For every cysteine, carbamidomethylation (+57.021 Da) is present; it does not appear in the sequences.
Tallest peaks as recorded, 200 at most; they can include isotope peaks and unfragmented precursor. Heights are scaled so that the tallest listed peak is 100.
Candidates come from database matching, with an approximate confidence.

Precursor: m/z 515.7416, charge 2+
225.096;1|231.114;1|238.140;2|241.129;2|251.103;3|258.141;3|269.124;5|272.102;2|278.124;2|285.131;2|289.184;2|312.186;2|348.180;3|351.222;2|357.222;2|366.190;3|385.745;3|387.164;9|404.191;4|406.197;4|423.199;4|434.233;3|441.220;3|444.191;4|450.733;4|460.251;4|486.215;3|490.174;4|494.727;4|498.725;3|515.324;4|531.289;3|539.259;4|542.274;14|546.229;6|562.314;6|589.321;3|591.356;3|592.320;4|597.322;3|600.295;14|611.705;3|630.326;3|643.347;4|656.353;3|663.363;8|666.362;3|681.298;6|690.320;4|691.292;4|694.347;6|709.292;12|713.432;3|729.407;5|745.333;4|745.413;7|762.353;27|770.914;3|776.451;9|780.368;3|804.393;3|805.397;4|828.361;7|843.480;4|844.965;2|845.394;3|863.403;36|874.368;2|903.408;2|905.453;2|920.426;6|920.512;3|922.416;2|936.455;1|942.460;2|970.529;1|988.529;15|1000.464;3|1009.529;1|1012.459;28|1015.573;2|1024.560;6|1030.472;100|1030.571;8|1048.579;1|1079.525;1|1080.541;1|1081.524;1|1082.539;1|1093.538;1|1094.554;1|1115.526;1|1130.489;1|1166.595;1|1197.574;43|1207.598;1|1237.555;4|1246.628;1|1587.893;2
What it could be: unassigned

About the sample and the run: organism=Mus musculus. Experimental condition: treatment: proximity-dependent biotinylation of Lima1 interactors; extract: anti-biotin antibody enrichment of biotinylated peptides. Proteins were subjected to digestion with trypsin. Acquisition was done on timsTOF Pro. Fragments with a clear isotope pattern were recalculated as singly charged ions.